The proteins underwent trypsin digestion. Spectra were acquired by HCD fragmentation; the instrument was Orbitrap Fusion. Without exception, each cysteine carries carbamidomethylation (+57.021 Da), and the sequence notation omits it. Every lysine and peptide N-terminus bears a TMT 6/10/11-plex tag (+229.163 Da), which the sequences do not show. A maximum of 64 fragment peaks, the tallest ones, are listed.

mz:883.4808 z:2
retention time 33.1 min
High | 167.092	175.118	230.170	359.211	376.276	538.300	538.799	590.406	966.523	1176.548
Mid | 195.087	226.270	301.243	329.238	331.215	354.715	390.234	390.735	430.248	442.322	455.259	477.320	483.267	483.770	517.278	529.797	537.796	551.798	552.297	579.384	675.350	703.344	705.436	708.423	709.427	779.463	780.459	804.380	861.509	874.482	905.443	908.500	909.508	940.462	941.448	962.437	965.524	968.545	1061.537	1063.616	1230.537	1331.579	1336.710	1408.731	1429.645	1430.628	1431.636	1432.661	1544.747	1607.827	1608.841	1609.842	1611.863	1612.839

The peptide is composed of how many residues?
Residues: 13.

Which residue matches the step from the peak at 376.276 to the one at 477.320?
Taking the difference yields 101.044, in agreement with threonine (T), residue mass 101.048.

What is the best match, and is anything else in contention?
EASGETTGVDITK (99%)

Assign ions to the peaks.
{"230.170": "tag ion", "331.215": "a1", "359.211": "b1", "376.276": "y1", "430.248": "b2", "477.320": "y2", "517.278": "b3", "590.406": "y3", "675.350": "a5", "703.344": "b5", "705.436": "y4", "804.380": "b6", "861.509": "y6", "874.482": "precursor-H2O++", "905.443": "b7", "1061.537": "b9", "1063.616": "y8", "1176.548": "b10", "1336.710": "y11"}